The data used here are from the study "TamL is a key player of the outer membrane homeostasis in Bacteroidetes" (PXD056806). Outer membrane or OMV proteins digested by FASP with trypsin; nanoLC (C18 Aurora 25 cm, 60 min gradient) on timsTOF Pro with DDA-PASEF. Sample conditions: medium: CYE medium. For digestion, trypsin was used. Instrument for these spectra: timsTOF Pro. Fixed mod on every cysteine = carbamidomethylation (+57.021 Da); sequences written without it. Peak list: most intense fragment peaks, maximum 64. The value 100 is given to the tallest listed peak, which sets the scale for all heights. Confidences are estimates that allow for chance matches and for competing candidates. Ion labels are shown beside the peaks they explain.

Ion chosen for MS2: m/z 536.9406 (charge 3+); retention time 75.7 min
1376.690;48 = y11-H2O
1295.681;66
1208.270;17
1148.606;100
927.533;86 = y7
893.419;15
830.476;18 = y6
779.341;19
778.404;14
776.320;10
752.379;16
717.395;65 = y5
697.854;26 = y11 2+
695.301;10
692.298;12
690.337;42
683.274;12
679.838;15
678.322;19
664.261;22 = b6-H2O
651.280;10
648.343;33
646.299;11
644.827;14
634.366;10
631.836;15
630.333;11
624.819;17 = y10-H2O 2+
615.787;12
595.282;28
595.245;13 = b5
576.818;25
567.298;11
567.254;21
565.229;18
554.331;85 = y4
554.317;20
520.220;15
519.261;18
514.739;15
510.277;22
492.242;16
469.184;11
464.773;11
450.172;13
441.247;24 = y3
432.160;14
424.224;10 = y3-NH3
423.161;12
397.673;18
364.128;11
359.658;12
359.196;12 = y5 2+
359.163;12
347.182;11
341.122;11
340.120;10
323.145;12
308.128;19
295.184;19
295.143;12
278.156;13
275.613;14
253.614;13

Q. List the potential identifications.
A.
1) DVQDHSPIYIFFK: almost certain

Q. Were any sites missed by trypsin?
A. Missed cleavages: none.

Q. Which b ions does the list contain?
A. b5.

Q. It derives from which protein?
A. Lipoprotein (SAMN05444388_10480, A0A1M5M831), residues 33 to 45.

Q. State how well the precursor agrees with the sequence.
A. Expected m/z 536.9401; deviation +1.0 ppm.